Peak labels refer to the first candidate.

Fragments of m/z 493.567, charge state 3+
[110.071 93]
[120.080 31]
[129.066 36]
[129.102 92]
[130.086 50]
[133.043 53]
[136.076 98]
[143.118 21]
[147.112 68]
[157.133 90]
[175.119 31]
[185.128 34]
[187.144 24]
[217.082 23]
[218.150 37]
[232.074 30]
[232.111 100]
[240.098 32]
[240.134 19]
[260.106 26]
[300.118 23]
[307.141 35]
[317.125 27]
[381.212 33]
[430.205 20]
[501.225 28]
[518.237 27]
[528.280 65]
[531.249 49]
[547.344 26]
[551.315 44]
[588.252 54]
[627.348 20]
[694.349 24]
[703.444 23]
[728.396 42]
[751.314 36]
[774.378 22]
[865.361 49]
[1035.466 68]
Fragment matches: {"imm. H": 110.071, "y1-H2O": 129.102, "y1-NH3": 130.086, "imm. C(cam)": 133.043, "imm. Y": 136.076, "y1": 147.112, "a2": 157.133, "b2": 185.128, "internal-AC(+57.02)": 232.074, "internal-C(+57.02)V-CO": 232.111, "internal-C(+57.02)V": 260.106, "y2": 307.141, "internal-C(+57.02)VG": 317.125, "y4": 501.225, "y9++": 518.237, "y5": 588.252, "y6": 751.314, "y7": 865.361, "y9": 1035.466}
Proposed peptide: LAC(+57.02)VGLNYSGHC(+57.02)K, 0.99
Modified residues: carbamidomethylation on C3 and carbamidomethylation on C12; Chemical formula: C62H99N19O19S2; Bonds covered: 8 of 12; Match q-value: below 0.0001; Source protein: Fumarylacetoacetase-like C-terminal domain-containing protein (A0A7M7LK11)

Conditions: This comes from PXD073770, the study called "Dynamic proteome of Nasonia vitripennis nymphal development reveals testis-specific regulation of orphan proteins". The material is from Nasonia vitripennis. Proteolytic enzyme: trypsin. Which instrument? Q Exactive HF.